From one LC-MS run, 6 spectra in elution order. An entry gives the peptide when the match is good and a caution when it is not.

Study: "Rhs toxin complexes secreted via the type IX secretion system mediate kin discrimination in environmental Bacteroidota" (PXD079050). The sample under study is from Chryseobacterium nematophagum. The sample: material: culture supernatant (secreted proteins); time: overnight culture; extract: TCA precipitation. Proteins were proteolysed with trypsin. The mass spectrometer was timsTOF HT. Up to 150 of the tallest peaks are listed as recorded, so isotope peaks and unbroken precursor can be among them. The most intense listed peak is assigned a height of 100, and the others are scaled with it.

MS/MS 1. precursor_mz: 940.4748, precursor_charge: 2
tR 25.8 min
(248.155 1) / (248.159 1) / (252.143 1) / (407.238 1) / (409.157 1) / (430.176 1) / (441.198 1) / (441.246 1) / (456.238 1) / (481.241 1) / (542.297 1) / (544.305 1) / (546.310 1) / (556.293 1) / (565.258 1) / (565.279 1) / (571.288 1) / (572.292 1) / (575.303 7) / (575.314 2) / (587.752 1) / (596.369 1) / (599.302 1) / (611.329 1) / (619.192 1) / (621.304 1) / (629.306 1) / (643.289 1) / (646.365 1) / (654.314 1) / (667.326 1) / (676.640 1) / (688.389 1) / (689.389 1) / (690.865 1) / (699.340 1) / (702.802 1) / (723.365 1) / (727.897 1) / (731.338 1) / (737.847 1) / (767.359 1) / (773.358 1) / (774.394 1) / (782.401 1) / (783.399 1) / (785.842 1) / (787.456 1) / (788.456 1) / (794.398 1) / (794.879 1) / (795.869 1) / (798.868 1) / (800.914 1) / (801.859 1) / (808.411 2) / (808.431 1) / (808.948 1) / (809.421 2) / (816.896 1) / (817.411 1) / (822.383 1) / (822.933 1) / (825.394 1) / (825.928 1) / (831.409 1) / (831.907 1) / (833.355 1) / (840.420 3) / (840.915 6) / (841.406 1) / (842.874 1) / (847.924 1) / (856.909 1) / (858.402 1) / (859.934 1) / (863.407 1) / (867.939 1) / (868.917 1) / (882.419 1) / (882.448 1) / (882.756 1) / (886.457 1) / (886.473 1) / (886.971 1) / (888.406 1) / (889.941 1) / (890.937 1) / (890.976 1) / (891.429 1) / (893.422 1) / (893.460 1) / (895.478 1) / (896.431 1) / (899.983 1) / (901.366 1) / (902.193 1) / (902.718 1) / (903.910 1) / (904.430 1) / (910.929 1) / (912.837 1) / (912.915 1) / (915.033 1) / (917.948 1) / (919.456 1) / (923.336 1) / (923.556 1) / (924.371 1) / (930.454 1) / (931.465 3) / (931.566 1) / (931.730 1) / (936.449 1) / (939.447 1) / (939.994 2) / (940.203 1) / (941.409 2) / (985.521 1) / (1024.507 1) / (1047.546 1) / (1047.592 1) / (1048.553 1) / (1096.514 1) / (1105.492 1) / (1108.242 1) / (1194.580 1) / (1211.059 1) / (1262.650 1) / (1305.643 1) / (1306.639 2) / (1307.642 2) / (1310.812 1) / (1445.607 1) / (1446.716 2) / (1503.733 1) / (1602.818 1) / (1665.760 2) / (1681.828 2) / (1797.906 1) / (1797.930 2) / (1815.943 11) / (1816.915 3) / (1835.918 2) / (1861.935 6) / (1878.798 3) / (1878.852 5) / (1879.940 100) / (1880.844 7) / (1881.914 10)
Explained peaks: 248.16 [y2 +TK], 575.30 [y5 +PTE], 688.39 [y6 +L], 787.46 [y7 +V], 1047.59 [y9 +PY], 723.37 [y13^2], 840.42 [y15^2 +PH], 890.94 [y16^2 +T], 572.29 [b5], 629.31 [b6 +G], 1305.64 [b12], 1503.73 [b14 +PT], 816.90 [b15^2 +E], 808.41 [y15-CH4SO^2], 831.41 [y15-H2O^2], 882.42 [y16-NH3^2], 858.40 [b16-H2O^2], 931.47 [precursor-H2O^2], 1879.94 [precursor], 831.91 [y15-H2O^2 iso1]
Interpretation: VTPHHGGM[Oxidation]PYVLPTETK
Posterior probability: 0.60
Other contenders: something else - 0.40

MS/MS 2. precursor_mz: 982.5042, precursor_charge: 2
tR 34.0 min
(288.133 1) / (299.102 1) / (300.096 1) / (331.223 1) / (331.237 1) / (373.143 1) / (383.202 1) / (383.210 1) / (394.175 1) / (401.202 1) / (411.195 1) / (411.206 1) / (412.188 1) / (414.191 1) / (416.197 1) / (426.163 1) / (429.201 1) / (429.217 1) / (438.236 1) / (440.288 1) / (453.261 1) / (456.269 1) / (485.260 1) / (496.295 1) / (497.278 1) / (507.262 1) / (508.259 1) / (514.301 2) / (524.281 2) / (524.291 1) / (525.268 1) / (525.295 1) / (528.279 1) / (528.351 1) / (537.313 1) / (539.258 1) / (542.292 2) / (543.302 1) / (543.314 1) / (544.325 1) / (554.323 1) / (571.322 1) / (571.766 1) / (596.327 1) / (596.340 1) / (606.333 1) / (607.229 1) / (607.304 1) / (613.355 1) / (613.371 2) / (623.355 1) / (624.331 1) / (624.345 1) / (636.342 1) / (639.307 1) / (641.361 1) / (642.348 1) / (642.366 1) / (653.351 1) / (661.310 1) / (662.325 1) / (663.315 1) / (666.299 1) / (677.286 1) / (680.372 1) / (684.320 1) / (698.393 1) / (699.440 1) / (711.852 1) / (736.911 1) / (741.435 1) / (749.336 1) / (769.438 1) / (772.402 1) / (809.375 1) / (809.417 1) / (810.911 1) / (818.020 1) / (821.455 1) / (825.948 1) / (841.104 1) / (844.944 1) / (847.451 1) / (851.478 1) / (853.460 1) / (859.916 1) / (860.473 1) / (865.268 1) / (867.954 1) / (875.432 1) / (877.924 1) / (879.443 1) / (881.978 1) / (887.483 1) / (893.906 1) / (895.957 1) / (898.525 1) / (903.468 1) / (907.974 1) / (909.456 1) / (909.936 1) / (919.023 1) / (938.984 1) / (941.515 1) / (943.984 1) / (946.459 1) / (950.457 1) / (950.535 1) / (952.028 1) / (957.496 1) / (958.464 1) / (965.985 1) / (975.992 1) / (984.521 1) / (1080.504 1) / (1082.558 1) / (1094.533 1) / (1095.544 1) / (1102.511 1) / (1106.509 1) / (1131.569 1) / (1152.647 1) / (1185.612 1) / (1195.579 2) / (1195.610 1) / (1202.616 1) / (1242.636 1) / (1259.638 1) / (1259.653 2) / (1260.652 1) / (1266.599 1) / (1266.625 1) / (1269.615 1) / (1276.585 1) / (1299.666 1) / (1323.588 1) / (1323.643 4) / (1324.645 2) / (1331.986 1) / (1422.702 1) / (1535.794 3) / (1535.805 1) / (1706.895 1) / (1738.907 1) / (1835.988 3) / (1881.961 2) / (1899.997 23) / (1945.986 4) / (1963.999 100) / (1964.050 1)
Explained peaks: 331.24 [y3 +LAK], 543.31 [y5 +PD], 1094.53 [y9], 1195.58 [y10 +T], 1266.63 [y11 +A], 1323.64 [y12 +G], 662.33 [y12^2], 1422.70 [y13 +V], 711.85 [y13^2], 1535.79 [y14 +L], 853.46 [y16^2 +GL], 938.98 [y18^2 +NG], 542.29 [b6], 641.36 [b7 +V], 698.39 [b8 +G], 909.46 [b18^2], 539.26 [y9-NH3^2], 1202.62 [y11-CH4SO], 1259.64 [y12-CH4SO], 821.46 [y16-CH4SO^2], 844.94 [y16-NH3^2], 299.10 [b4-NH3], 411.20 [b5-H2O], 412.19 [b5-NH3], 524.28 [b6-H2O], 525.27 [b6-NH3], 623.36 [b7-H2O], 624.33 [b7-NH3], 680.37 [b8-H2O], 514.30 [a6], 613.37 [a7], 1964.00 [precursor], 642.37 [b7 iso1], 1095.54 [y9 iso1], 1324.65 [y12 iso1]
Interpretation: SNGGLLVGATM[Oxidation]TM[Oxidation]RPDLAK
Posterior probability: 0.60
Other contenders: something else - 0.40

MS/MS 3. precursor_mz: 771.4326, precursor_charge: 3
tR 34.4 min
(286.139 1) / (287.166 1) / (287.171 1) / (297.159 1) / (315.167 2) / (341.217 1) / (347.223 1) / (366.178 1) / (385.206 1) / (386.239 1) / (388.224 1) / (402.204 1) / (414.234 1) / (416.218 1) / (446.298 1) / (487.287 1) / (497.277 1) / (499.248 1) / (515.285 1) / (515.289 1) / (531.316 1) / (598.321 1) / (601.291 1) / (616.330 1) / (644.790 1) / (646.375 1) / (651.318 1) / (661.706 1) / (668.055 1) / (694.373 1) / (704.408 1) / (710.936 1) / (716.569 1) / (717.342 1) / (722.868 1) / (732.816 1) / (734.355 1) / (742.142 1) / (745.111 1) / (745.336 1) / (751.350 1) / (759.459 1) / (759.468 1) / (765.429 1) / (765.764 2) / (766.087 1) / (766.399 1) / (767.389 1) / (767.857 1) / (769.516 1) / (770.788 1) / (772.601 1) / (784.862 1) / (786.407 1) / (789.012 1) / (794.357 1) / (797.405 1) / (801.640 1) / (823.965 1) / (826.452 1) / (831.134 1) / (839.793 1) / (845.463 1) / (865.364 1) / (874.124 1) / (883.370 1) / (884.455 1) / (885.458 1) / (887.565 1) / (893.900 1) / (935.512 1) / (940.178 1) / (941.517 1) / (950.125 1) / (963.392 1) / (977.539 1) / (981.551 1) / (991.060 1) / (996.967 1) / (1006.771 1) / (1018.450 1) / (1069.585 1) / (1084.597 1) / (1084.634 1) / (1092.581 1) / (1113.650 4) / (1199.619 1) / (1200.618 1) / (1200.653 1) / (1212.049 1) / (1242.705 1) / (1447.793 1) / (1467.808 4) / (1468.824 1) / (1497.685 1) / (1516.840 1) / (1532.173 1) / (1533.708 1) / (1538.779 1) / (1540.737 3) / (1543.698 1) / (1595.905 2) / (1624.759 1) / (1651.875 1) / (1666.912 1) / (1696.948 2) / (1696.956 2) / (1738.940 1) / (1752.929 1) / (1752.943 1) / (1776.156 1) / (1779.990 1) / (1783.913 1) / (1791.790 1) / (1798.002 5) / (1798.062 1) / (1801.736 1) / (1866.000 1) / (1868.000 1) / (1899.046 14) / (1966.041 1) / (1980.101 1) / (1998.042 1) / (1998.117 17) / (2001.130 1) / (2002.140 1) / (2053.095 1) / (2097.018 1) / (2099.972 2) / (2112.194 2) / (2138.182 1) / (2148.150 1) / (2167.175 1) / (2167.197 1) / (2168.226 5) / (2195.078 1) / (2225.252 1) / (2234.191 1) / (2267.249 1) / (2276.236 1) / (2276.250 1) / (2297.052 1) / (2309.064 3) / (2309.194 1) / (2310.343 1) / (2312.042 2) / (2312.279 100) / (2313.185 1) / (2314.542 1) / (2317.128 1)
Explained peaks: 446.30 [y4], 646.38 [y6 +AE], 759.46 [y7 +L], 887.57 [y8 +K], 1113.65 [y10 +PE], 1242.71 [y11 +E], 1467.81 [y13 +PQ], 1595.91 [y14 +K], 1696.95 [y15 +T], 1798.00 [y16 +T], 1899.05 [y17 +T], 1998.12 [y18 +V], 704.41 [y19^3 +I], 2168.23 [y20 +G], 2225.25 [y21 +G], 315.17 [b4], 414.23 [b5 +V], 515.29 [b6 +T], 616.33 [b7 +T], 1199.62 [b12], 1666.91 [b16], 1966.04 [b19 +AEV], 2053.10 [b20 +S], 1779.99 [y16-H2O], 941.52 [y17-NH3^2], 1980.10 [y18-H2O], 991.06 [y18-NH3^2], 297.16 [b4-H2O], 497.28 [b6-H2O], 598.32 [b7-H2O], 2148.15 [b21-H2O], 287.17 [a4], 386.24 [a5], 487.29 [a6], 765.43 [precursor-H2O^3], 765.76 [precursor-NH3^3], 2312.28 [precursor], 1200.62 [b12 iso1]
Interpretation: SGGIVTTTKPQEPEKLAEVSLK
Posterior probability: 0.90

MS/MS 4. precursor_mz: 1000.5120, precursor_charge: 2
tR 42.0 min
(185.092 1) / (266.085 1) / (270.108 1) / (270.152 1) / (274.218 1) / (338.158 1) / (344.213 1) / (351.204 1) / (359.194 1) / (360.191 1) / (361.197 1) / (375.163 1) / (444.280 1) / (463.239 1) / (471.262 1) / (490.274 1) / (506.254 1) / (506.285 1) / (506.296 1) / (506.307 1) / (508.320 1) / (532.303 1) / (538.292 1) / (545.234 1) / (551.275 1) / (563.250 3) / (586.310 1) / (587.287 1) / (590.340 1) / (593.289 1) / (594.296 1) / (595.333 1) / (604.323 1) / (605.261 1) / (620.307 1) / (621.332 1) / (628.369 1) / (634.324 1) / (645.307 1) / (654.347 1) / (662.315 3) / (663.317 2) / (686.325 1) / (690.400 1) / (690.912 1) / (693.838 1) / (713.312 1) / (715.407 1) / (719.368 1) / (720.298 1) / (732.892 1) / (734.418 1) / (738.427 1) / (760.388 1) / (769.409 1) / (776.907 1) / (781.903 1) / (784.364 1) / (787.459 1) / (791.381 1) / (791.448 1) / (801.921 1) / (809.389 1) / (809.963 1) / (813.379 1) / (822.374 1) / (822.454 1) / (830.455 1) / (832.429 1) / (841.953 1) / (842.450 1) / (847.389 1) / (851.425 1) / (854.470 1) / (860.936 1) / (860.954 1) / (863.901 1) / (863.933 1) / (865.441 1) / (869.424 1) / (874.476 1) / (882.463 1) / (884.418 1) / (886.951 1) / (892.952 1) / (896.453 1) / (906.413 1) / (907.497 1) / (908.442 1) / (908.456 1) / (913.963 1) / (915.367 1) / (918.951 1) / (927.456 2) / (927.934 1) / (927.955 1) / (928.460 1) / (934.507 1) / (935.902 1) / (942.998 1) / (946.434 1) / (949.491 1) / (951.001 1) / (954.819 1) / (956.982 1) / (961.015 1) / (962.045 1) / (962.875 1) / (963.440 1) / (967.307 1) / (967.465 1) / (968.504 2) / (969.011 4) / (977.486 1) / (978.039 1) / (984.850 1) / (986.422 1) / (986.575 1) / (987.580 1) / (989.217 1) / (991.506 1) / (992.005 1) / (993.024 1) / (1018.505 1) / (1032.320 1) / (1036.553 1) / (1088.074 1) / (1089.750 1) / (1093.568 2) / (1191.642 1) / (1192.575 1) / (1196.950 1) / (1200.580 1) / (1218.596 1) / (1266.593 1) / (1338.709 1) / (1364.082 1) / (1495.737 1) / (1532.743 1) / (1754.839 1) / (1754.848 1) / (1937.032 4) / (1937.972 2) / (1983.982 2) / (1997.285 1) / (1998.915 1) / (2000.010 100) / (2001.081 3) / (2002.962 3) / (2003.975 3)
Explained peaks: 506.30 [y4], 621.33 [y5 +D], 734.42 [y6 +I], 1338.71 [y11], 776.91 [y13^2 +DV], 563.25 [b5], 662.32 [b6 +V], 809.39 [b7 +F], 908.46 [b8 +V], 1036.55 [b9 +K], 1754.84 [b15], 927.46 [b16^2 +V], 545.23 [b5-H2O], 791.38 [b7-H2O], 918.95 [b16-NH3^2], 634.32 [a6], 968.50 [precursor-CH4SO^2], 991.51 [precursor-H2O^2], 2000.01 [precursor], 663.32 [b6 iso1], 927.96 [b16^2 iso1], 928.46 [b16^2 iso2], 992.01 [precursor-H2O^2 iso1]
Interpretation: STMKDVFVKDDIDM[Oxidation]LVK
Posterior probability: 0.90

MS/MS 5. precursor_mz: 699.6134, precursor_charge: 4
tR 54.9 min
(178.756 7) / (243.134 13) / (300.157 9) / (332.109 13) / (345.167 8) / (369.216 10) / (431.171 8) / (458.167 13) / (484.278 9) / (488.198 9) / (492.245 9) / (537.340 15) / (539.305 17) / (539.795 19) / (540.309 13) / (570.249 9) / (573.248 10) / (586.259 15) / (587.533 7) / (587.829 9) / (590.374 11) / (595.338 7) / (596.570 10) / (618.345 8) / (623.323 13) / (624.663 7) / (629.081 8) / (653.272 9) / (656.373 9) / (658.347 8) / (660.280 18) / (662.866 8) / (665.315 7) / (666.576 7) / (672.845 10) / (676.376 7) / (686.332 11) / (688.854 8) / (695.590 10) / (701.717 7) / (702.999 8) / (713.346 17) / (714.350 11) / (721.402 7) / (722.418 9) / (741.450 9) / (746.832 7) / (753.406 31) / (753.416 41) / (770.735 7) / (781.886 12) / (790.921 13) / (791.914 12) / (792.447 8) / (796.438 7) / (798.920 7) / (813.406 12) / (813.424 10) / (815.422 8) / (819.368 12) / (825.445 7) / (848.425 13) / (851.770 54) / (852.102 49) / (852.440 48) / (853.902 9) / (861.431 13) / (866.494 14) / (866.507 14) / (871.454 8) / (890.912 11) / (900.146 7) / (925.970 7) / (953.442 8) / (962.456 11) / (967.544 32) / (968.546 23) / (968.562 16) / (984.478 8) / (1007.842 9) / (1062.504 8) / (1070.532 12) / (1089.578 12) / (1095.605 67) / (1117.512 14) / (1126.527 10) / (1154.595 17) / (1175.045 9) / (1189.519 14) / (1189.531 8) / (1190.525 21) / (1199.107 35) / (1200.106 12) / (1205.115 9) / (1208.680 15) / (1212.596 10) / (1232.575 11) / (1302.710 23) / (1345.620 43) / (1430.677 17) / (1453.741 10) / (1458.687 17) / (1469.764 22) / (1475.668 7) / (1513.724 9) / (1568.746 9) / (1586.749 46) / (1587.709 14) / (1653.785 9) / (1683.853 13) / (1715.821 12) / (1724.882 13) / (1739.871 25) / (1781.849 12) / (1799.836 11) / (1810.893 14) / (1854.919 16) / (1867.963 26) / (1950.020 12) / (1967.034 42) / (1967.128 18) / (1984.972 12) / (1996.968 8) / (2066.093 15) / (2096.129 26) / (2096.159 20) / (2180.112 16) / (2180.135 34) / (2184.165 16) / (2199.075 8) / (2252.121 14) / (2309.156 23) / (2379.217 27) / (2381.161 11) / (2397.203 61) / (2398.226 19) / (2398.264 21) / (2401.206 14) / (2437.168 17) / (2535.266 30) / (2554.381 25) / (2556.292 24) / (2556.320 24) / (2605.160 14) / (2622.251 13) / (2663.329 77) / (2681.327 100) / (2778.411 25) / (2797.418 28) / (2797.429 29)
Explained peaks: 537.34 [y4], 753.42 [y6 +TD], 866.49 [y7 +L], 967.54 [y8 +T], 484.28 [y8^2], 1095.61 [y9 +Q], 1208.68 [y10 +I], 1739.87 [y15], 1867.96 [y16 +K], 623.32 [y16^3], 1967.03 [y17 +V], 2066.09 [y18 +V], 770.74 [y20^3 +ED], 2397.20 [y21 +S], 1199.11 [y21^2], 851.77 [y23^3 +GV], 243.13 [b2 +LE], 300.16 [b3 +G], 539.31 [y9-H2O^2], 539.80 [y9-NH3^2], 861.43 [y15-H2O^2], 925.97 [y16-NH3^2], 1950.02 [y17-NH3], 2535.27 [y23-H2O], 332.11 [int SED], 852.10 [y23^3 iso1], 852.44 [y23^3 iso2], 968.55 [y8 iso1], 2398.23 [y21 iso1]
Interpretation: LEGVSEDVVKGTEEDIQTLTDKYVK
Posterior probability: 0.99

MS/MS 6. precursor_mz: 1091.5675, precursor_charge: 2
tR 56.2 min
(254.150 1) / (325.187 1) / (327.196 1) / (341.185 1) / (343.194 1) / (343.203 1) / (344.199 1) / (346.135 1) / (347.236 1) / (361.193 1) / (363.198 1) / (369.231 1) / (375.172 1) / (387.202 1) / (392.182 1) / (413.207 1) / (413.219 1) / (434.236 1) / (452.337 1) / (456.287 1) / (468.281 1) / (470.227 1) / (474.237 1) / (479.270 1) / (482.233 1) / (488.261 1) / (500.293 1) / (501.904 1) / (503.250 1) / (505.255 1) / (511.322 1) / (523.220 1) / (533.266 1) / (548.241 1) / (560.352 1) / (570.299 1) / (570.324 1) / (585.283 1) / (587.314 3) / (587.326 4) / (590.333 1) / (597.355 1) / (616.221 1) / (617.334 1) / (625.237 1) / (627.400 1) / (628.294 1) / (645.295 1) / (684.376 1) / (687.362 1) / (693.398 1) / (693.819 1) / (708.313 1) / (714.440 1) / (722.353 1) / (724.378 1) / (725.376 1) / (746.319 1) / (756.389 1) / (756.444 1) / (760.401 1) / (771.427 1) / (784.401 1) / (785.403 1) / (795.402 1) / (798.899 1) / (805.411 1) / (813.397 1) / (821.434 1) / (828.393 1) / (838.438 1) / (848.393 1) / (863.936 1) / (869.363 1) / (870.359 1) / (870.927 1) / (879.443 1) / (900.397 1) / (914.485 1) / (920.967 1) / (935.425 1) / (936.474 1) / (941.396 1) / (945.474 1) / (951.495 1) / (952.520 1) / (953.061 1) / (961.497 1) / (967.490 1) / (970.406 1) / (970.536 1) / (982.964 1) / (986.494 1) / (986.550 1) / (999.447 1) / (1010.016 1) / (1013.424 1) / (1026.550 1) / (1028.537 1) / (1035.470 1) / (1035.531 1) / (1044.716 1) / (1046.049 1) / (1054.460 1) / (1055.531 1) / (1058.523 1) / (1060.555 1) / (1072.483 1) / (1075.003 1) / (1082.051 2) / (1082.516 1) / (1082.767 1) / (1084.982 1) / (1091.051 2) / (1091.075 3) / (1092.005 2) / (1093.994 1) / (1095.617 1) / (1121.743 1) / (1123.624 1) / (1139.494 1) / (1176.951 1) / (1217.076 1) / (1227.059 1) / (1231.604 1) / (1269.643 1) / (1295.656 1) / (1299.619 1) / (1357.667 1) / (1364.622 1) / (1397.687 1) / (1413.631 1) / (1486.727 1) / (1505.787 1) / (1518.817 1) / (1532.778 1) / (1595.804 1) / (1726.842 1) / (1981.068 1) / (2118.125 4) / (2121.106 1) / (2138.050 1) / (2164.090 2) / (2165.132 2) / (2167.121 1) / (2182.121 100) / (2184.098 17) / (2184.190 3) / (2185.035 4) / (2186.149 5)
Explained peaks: 347.24 [y3 +SIK], 724.38 [y6 +TFE], 838.44 [y7 +N], 1397.69 [y12], 1595.80 [y14 +PT], 1726.84 [y15 +M], 863.94 [y15^2], 343.20 [b3 +DKV], 456.29 [b4 +I], 587.33 [b5 +M], 684.38 [b6 +P], 914.49 [b8 +TE], 1231.60 [b11 +AM[Oxidation]V], 961.50 [y17-NH3^2], 325.19 [b3-H2O], 570.30 [b5-NH3], 967.49 [b9-H2O], 1010.02 [b18-NH3^2], 2182.12 [precursor], 725.38 [y6 iso1]
Interpretation: DKVIMPTEAM[Oxidation]VLNTFESIK
Posterior probability: 0.60
Other contenders: something else - 0.40